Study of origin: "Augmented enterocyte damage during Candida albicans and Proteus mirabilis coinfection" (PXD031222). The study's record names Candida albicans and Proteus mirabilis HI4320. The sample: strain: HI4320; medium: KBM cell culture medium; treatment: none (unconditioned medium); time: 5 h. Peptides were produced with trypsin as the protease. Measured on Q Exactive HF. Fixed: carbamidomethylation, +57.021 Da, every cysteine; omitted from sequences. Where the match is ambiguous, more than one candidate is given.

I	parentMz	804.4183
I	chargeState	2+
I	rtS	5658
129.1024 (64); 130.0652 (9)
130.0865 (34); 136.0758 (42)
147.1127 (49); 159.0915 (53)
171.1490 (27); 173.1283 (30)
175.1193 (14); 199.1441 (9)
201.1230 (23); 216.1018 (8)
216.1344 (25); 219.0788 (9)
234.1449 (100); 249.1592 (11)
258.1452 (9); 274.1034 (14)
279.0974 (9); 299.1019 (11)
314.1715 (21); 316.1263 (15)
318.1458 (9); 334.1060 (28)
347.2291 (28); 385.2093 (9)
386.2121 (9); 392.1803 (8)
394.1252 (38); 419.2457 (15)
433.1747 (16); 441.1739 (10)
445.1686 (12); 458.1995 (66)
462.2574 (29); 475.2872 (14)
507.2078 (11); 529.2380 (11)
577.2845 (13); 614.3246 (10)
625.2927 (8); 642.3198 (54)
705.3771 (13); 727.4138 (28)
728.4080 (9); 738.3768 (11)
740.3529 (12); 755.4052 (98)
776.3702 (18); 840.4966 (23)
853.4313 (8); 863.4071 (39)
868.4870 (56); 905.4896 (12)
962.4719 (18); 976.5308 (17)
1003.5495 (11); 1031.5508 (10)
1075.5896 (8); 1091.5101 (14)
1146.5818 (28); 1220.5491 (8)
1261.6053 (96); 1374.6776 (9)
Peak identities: y1 147.1127, y2 234.1449, y3 347.2291, y4 462.2574, y5 577.2845, y6 740.3529, y7 853.4313, b4 458.1995, b5 529.2380, b6 642.3198, b7 755.4052, b8 868.4870, b9 1031.5508, b10 1146.5818, b11 1261.6053, b12 1374.6776, y1-H2O 129.1024, y1-NH3 130.0865, y2-H2O 216.1344, b4-NH3 441.1739, b6-NH3 625.2927, b7-NH3 738.3768, a6 614.3246, a7 727.4138, a8 840.4966, int. LS-CO 173.1283, int. LS 201.1230, int. YD 279.0974, int. IYD 392.1803, int. YDD 394.1252, int. IYDD 507.2078, Imm-Y 136.0758
Peptide call: RGEDALIIYDDLSK (almost certain)
Chemical formula: C70H114N18O25 | Theoretical neutral mass: 1606.8203 Da | Mass error: +1.1 ppm | Matched intensity: 68% | Protein: ATP synthase subunit alpha (atpA, B4F0E5) | Position in protein: 252-265 | Neutral mass: 1606.822 Da | Peptide ends: one end was not made by the enzyme